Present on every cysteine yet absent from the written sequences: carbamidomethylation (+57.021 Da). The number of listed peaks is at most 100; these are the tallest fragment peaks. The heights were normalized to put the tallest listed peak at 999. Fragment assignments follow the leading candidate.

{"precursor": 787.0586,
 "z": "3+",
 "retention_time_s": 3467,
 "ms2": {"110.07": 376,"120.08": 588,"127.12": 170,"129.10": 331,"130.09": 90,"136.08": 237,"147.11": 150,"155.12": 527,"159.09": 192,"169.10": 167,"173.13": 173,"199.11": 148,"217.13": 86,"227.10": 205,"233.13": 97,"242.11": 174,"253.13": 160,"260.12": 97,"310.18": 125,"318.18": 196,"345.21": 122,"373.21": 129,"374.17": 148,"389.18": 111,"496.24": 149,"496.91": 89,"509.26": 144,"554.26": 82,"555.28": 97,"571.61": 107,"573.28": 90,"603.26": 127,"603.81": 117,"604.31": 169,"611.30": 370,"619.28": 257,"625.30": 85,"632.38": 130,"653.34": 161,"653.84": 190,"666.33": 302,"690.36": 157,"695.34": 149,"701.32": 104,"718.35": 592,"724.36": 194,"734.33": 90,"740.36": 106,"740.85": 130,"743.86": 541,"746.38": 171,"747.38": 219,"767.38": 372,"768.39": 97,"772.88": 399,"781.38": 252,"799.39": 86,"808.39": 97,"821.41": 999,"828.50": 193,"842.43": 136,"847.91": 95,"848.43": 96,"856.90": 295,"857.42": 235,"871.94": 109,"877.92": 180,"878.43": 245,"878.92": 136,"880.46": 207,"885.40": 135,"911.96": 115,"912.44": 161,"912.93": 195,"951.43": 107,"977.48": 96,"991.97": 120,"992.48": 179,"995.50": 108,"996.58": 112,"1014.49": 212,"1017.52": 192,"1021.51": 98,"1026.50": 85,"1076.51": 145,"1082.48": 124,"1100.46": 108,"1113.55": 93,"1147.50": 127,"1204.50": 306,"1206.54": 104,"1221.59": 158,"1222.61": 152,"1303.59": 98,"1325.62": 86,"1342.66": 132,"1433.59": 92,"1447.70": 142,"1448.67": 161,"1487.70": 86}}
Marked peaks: [(821.41, "y14²⁺"), (718.35, "b5"), (120.08, "immonium F"), (155.12, "b1"), (772.88, "y13²⁺"), (110.07, "immonium H"), (767.38, "y6"), (129.10, "y1-H2O"), (666.33, "y5"), (619.28, "b4"), (781.38, "precursor-NH3³⁺"), (136.08, "immonium Y"), (880.46, "y7"), (318.18, "b2"), (724.36, "y12²⁺"), (159.09, "immonium W"), (1017.52, "y8"), (992.48, "b8-NH3"), (127.12, "a1"), (690.36, "a5"), (147.11, "y1"), (199.11, "internal TP"), (509.26, "y8²⁺"), (1447.70, "y12"), (1342.66, "b11"), (740.85, "b12²⁺ M+1"), (310.18, "y2"), (740.36, "b12²⁺"), (701.32, "b5-NH3"), (130.09, "y1-NH3"), (1325.62, "b11-NH3")]
Ranked matches:
1. [Delta:H(2)C(2)]-KYWDVPPPGFEHITPMQYK - 0.80
Measured neutral mass: 2358.154 Da

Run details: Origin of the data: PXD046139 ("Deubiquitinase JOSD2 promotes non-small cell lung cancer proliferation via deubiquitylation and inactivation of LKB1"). Species of origin: Homo sapiens. Conditions of this sample: material: cell lysate affinity pull-down. Proteins were proteolysed with trypsin. The fragmentation method was HCD, and the measurements were made on Q Exactive Plus.